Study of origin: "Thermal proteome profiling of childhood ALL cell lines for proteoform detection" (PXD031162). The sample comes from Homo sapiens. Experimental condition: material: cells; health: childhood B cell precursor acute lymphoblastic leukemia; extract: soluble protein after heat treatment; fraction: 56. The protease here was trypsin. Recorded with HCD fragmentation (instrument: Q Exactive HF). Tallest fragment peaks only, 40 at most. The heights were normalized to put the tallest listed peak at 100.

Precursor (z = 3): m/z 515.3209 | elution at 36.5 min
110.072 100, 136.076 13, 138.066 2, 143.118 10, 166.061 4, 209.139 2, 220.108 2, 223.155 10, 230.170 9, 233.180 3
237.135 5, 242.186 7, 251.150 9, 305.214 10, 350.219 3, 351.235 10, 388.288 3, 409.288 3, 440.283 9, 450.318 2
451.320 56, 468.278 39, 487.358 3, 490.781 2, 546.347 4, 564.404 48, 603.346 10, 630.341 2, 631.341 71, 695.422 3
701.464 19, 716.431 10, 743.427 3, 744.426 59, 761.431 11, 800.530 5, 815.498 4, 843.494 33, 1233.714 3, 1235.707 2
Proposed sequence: [TMTpro]-YYIVHLK[TMTpro], probability 99%
Calculated monoisotopic mass: 1542.9419 Da
Precursor mass error: -0.7 ppm
Cleavages seen: 6 of 6
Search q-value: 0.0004
Precursor neutral mass: 1542.941 Da
Residues the ladder does not order: none
Peak labels: 110.072 -> imm(H), 136.076 -> imm(Y), 209.139 -> VH-CO internal, 223.155 -> HL-CO internal, 237.135 -> VH internal, 251.150 -> HL internal, 305.214 -> cleaved tag, 350.219 -> IVH internal, 351.235 -> y3++, 440.283 -> a1+, 451.320 -> y1+, 468.278 -> b1+, 490.781 -> b5++, 564.404 -> y2+, 603.346 -> a2+, 631.341 -> b2+, 701.464 -> y3+, 716.431 -> a3+, 744.426 -> b3+, 800.530 -> y4+, 815.498 -> a4+, 843.494 -> b4+